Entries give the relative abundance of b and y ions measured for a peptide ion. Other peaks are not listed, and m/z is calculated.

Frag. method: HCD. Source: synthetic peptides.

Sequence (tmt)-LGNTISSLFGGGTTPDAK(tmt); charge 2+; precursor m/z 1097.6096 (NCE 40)
343.254 [28] (b1); 376.276 [48] (y1); 400.276 [21] (b2); 447.313 [100] (y2); 514.319 [33] (b3)
562.340 [5] (y3); 615.366 [50] (b4); 659.393 [67] (y4); 728.450 [24] (b5); 760.440 [11] (y5)
815.482 [27] (b6); 861.488 [6] (y6); 902.514 [29] (b7); 918.509 [6] (y7); 975.531 [6] (y8)
1015.599 [21] (b8); 1032.552 [15] (y9); 1162.667 [14] (b9); 1179.621 [13] (y10); 1333.731 [4] (b12)
1466.769 [5] (y13); 1535.827 [4] (b14)

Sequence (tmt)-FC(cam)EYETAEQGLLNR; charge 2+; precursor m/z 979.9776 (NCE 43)
175.119 [100] (y1); 289.162 [21] (y2); 377.239 [64] (b1); 402.246 [17] (y3); 515.330 [7] (y4)
537.269 [41] (b2); 572.352 [23] (y5); 666.312 [91] (b3); 700.410 [37] (y6); 829.375 [42] (b4)
900.490 [16] (y8); 958.418 [62] (b5); 1001.537 [23] (y9); 1059.465 [25] (b6); 1130.503 [19] (b7)
1259.545 [21] (b8); 1293.643 [16] (y11); 1444.625 [9] (b10)

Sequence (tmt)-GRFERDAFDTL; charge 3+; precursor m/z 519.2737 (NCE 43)
132.102 [100] (y1); 222.150 [53] (b2 2+); 233.150 [47] (y2); 287.192 [6] (b1); 295.684 [6] (b3 2+)
360.206 [35] (b4 2+); 438.256 [35] (b5 2+); 495.770 [53] (b6 2+); 531.288 [35] (b7 2+); 604.822 [41] (b8 2+)
662.336 [65] (b9 2+); 719.404 [18] (b4)

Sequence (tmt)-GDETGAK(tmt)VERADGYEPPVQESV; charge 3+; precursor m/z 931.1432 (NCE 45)
118.086 [32] (y1); 205.118 [45] (y2); 287.192 [14] (b1); 402.219 [100] (b2); 462.219 [3] (y4)
531.261 [34] (b3); 559.316 [38] (b7 2+); 608.851 [21] (b8 2+); 632.309 [13] (b4); 673.372 [33] (b9 2+)
689.330 [18] (b5); 751.422 [14] (b10 2+); 755.393 [20] (y7); 760.367 [14] (b6); 786.941 [9] (b11 2+)
844.454 [70] (b12 2+); 872.965 [24] (b13 2+); 954.497 [22] (b14 2+); 1019.018 [29] (b15 2+); 1067.544 [10] (b16 2+)
1117.625 [6] (b7); 1216.694 [4] (b8)

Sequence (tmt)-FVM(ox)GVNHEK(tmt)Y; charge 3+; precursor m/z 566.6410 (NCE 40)
182.081 [4] (y1); 377.239 [62] (b1); 403.224 [34] (y4 2+); 460.245 [8] (y5 2+); 476.307 [75] (b2)
515.771 [4] (b7 2+); 539.339 [100] (y2); 580.292 [5] (b8 2+); 611.808 [1] (y8 2+); 623.342 [19] (b3)
668.382 [79] (y3); 680.364 [32] (b4); 779.432 [8] (b5); 805.441 [17] (y4); 893.475 [9] (b6)
919.484 [8] (y5); 1075.573 [1] (y7)

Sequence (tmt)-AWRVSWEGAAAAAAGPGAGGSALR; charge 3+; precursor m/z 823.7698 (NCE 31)
175.119 [18] (y1); 393.217 [27] (y9 2+); 421.728 [18] (y10 2+); 560.315 [18] (y6); 572.809 [18] (b7 2+)
601.319 [9] (b8 2+); 631.352 [5] (y7); 636.838 [23] (b9 2+); 672.357 [50] (b10 2+); 688.374 [14] (y8)
707.875 [77] (b11 2+); 743.394 [100] (b12 2+); 778.912 [95] (b13 2+); 785.426 [64] (y9); 814.431 [95] (b14 2+)
829.488 [5] (b5); 842.448 [86] (y10); 842.941 [73] (b15 2+); 913.485 [59] (y11); 919.979 [9] (b17 2+)
955.497 [9] (b18 2+); 984.522 [45] (y12); 1015.568 [9] (b6); 1055.559 [32] (y13); 1126.596 [18] (y14)
1144.610 [5] (b7); 1148.095 [9] (b23 2+); 1197.633 [9] (y15); 1272.669 [5] (b9); 1325.692 [9] (y17)
1343.706 [5] (b10); 1485.780 [5] (b12); 1684.876 [5] (b15)

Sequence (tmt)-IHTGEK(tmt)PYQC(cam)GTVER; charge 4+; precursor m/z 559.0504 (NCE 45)
175.119 [65] (y1); 240.660 [42] (b2 2+); 291.184 [22] (b3 2+); 304.162 [14] (y2); 319.695 [25] (b4 2+)
343.254 [100] (b1); 375.566 [22] (b6 3+); 384.216 [22] (b5 2+); 403.230 [16] (y3); 407.917 [4] (b7 3+)
462.271 [2] (b8 3+); 480.313 [58] (b2); 504.278 [15] (y4); 561.299 [44] (y5); 562.845 [37] (b6 2+)
581.361 [7] (b3); 611.371 [3] (b7 2+); 638.382 [9] (b4); 692.903 [5] (b8 2+); 721.330 [47] (y6)
733.885 [2] (y10 2+); 756.932 [1] (b9 2+); 767.425 [19] (b5); 826.917 [2] (y12 2+); 849.388 [17] (y7)
1012.452 [12] (y8); 1109.504 [11] (y9)

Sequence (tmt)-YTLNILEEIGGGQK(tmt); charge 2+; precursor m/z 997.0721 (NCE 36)
376.276 [47] (y1); 393.234 [53] (b1); 494.281 [64] (b2); 504.334 [13] (y2); 561.356 [24] (y3)
607.365 [54] (b3); 618.377 [35] (y4); 675.399 [97] (y5); 721.408 [100] (b4); 788.483 [47] (y6)
834.492 [71] (b5); 917.525 [48] (y7); 947.576 [46] (b6); 1046.568 [56] (y8); 1076.619 [43] (b7)
1159.652 [70] (y9); 1205.661 [59] (b8); 1272.736 [23] (y10); 1318.746 [19] (b9); 1386.779 [32] (y11)
1499.863 [13] (y12); 1600.911 [20] (y13); 1617.869 [7] (b13)

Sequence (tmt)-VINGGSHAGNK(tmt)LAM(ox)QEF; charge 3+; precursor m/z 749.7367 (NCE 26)
447.753 [100] (b7 2+); 483.272 [67] (b8 2+); 747.433 [100] (b11 2+); 757.441 [67] (b6); 803.975 [67] (b12 2+)
839.494 [100] (b13 2+)

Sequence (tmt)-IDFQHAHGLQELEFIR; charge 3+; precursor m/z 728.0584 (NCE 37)
175.119 [36] (y1); 288.203 [9] (y2); 339.203 [1] (y5 2+); 343.254 [18] (b1); 435.271 [15] (y3)
435.737 [38] (b5 2+); 458.281 [36] (b2); 471.256 [16] (b6 2+); 539.785 [13] (b7 2+); 564.314 [7] (y4)
568.296 [24] (b8 2+); 605.350 [29] (b3); 621.336 [30] (y10 2+); 624.838 [8] (b9 2+); 656.854 [5] (y11 2+)
677.398 [20] (y5); 688.867 [11] (b10 2+); 725.383 [4] (y12 2+); 733.408 [100] (b4); 753.389 [16] (b11 2+)
789.413 [2] (y13 2+); 806.441 [13] (y6); 809.931 [5] (b12 2+); 862.947 [3] (y14 2+); 870.467 [41] (b5)
874.452 [12] (b13 2+); 920.460 [7] (y15 2+); 934.499 [30] (y7); 941.504 [31] (b6); 947.986 [3] (b14 2+)
1004.528 [4] (b15 2+); 1047.583 [22] (y8); 1078.563 [3] (b7); 1104.605 [90] (y9); 1241.664 [36] (y10)
1312.701 [13] (y11); 1449.760 [3] (y12)

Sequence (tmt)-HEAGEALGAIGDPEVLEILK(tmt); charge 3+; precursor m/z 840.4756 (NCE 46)
248.639 [4] (b2 2+); 284.158 [14] (b3 2+); 312.669 [17] (b4 2+); 367.229 [37] (b1); 376.276 [100] (y1)
377.190 [73] (b5 2+); 412.709 [76] (b6 2+); 469.251 [7] (b7 2+); 489.360 [68] (y2); 496.272 [45] (b2)
497.761 [21] (b8 2+); 533.280 [2] (b9 2+); 567.309 [31] (b3); 602.444 [30] (y3); 624.330 [28] (b4)
731.486 [24] (y4); 753.373 [73] (b5); 824.410 [70] (b6); 844.570 [18] (y5); 937.494 [14] (b7)
943.639 [5] (y6); 994.516 [30] (b8); 1065.553 [21] (b9); 1169.734 [4] (y8); 1178.637 [3] (b10)
1235.658 [3] (b11); 1350.685 [5] (b12)

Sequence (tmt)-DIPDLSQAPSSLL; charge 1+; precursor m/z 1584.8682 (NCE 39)
345.197 [100] (b1); 458.281 [53] (b2); 516.303 [4] (y5); 555.334 [3] (b3); 670.361 [66] (b4)
783.445 [14] (b5); 870.477 [13] (b6); 998.536 [16] (b7); 1069.573 [5] (b8)

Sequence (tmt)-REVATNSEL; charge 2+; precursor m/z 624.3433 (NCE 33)
132.102 [4] (y1); 261.145 [2] (y2); 343.213 [3] (b4 2+); 348.177 [2] (y3); 386.271 [2] (b1)
393.737 [4] (b5 2+); 450.759 [13] (b6 2+); 494.275 [25] (b7 2+); 515.314 [3] (b2); 558.796 [100] (b8 2+)
614.382 [4] (b3); 685.419 [3] (b4); 786.467 [3] (b5); 900.510 [7] (b6); 987.542 [3] (b7)
1116.585 [3] (b8)